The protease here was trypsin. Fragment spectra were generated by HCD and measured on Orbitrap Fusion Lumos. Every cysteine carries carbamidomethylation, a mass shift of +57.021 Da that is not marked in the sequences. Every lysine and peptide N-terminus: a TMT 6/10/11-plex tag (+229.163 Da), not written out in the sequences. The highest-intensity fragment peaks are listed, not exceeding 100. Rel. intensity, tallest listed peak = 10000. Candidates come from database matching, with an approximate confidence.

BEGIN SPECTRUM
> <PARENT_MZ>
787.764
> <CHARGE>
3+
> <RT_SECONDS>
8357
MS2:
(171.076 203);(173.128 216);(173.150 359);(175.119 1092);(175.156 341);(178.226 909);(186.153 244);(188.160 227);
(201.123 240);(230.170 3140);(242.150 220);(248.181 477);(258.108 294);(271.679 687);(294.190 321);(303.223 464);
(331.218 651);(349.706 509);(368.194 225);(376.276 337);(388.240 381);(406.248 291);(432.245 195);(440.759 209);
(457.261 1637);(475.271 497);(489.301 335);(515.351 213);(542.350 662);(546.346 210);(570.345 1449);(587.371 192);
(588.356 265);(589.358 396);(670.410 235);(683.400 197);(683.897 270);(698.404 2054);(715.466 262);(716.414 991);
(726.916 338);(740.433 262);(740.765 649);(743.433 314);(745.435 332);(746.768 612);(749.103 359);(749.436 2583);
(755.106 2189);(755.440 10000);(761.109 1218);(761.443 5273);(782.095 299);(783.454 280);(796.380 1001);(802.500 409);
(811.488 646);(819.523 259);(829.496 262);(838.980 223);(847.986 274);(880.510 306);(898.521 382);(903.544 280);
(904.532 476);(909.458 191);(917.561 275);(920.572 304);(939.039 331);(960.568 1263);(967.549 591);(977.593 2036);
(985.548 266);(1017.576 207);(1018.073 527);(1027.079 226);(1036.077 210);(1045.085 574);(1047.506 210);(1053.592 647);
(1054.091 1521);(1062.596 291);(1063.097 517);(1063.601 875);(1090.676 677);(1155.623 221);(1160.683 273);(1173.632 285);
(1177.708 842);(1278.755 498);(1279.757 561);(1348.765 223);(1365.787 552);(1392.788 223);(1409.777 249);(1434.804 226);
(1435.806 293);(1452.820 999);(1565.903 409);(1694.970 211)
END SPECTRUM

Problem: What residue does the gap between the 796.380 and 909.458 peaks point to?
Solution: The gap comes to 113.078. The residue that fits is leucine or isoleucine (L/I), residue mass 113.084.

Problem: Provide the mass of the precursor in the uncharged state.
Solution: (m/z − 1.00728) × 3 = 2360.270 Da.

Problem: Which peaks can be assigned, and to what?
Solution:
m/z 175.119: y1+
m/z 819.523: y5+
m/z 920.572: y6+
m/z 977.593: y7+
m/z 489.301: y7++
m/z 1090.676: y8+
m/z 1177.708: y9+
m/z 589.358: y9++
m/z 1278.755: y10+
m/z 1365.787: y11+
m/z 683.400: y11++
m/z 1452.820: y12+
m/z 726.916: y12++
m/z 1565.903: y13+
m/z 783.454: y13++
m/z 331.218: b1+
m/z 388.240: b2+
m/z 796.380: b5+
m/z 909.458: b6+
m/z 515.351: y2-NH3+
m/z 715.466: y4-NH3+
m/z 802.500: y5-NH3+
m/z 903.544: y6-NH3+
m/z 960.568: y7-NH3+
m/z 1160.683: y9-NH3+
m/z 1348.765: y11-NH3+
m/z 1434.804: y12-H2O+
m/z 1435.806: y12-NH3+
m/z 457.261: b3-H3PO4+
m/z 570.345: b4-H3PO4+
m/z 698.404: b5-H3PO4+
m/z 811.488: b6-H3PO4+
m/z 898.521: b7-H3PO4+
m/z 985.548: b8-H3PO4+
m/z 1173.632: b10-H3PO4+
m/z 303.223: a1+
m/z 755.106: precursor-H3PO4+++
m/z 782.095: precursor-NH3+++
m/z 230.170: intact tag
m/z 683.897: y11++ iso1
m/z 1279.757: y10+ iso1

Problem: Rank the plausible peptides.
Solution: TGS[+79.9663]LQLSSTSIGTSSLKR, very strong

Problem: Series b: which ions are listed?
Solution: b1, b2, b5 and b6.